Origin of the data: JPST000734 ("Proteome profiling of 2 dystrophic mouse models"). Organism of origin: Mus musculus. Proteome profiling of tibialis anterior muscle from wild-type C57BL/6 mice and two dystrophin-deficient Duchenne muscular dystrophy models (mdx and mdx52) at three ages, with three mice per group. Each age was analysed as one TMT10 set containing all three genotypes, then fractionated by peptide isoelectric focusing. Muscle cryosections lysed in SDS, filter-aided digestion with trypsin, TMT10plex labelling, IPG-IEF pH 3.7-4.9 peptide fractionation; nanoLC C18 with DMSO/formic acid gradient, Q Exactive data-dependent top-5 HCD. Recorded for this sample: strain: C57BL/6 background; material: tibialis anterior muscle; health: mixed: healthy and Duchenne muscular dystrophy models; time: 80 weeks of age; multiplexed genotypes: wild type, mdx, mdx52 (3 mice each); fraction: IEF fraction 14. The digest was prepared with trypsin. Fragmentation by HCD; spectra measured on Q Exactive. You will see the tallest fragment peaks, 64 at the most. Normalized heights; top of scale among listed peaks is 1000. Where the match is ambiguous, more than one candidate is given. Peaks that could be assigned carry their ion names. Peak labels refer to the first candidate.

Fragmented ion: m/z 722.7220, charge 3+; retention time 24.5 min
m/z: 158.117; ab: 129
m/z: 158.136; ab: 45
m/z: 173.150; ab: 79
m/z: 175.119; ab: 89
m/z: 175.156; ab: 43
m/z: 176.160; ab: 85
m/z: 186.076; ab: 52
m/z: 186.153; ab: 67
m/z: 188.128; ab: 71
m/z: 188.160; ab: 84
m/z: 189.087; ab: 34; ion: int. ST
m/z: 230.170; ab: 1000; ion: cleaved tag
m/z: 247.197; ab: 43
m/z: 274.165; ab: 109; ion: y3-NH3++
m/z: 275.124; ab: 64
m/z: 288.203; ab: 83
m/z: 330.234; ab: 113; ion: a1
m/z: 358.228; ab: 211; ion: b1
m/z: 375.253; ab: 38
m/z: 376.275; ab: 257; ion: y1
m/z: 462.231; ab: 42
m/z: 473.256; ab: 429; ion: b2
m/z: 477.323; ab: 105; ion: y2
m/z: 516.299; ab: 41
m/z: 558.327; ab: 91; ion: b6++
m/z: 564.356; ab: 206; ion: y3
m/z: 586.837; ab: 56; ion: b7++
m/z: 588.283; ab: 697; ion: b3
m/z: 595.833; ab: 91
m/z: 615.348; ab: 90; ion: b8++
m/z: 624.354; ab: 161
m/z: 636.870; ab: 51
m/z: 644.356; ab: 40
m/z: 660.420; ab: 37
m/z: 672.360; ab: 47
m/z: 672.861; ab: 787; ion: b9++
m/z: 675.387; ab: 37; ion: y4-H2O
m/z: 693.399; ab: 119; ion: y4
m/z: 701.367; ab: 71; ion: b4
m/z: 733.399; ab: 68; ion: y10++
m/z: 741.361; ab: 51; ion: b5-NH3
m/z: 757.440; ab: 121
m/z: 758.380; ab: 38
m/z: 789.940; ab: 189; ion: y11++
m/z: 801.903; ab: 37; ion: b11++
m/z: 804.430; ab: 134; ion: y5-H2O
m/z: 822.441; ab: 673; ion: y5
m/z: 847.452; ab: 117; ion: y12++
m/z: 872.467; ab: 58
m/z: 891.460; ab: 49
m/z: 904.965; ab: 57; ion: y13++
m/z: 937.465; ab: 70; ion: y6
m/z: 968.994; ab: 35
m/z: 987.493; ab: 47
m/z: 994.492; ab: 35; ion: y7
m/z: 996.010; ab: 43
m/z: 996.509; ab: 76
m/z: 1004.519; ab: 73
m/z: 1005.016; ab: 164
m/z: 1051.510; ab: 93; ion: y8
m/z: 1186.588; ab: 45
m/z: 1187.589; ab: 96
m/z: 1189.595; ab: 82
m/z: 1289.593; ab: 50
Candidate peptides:
1) [TMT6plex]-QDDLGK[TMT6plex]GGN[Deamidated]EESTK[TMT6plex] [99%]
Chemical formula: C82[13C]12H155N20[15N]3O34
Bond coverage: 12 of 13
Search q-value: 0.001
Observed mass: 2165.144 Da
Stretches of unproven order: G5-K6